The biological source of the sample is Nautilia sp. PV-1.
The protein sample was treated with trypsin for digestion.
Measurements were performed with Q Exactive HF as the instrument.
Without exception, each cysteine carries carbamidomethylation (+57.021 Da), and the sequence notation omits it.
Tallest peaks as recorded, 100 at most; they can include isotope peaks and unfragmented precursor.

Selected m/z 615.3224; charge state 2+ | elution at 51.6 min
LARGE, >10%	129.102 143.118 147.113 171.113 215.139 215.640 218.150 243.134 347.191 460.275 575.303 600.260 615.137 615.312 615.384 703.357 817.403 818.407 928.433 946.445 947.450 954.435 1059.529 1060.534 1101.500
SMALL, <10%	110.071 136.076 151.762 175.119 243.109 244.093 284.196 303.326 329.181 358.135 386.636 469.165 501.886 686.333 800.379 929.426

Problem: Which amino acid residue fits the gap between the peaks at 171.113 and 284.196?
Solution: The residue mass of leucine or isoleucine (L/I) is 113.084, which matches the gap of 113.083.

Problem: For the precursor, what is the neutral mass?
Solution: It is 1228.630 Da, since (m/z − 1.00728) × 2 gives that value.

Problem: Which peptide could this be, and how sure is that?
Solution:
1. AVIENQDLEAK (confident, 99%)

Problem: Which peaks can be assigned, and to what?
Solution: 129.102 is y1-H2O, 143.118 is a2, 147.113 is y1, 171.113 is b2, 215.139 is int(IE-CO), 218.150 is y2, 243.109 is int(NQ), 243.134 is int(IE), 244.093 is int(EN), 284.196 is b3, 329.181 is y3-H2O, 347.191 is y3, 358.135 is int(NQD), 460.275 is y4, 575.303 is y5, 686.333 is y6-NH3, 703.357 is y6, 800.379 is y7-NH3, 817.403 is y7, 818.407 is y7+i, 928.433 is y8-H2O, 946.445 is y8, 947.450 is y8+i, 1059.529 is y9, 1060.534 is y9+i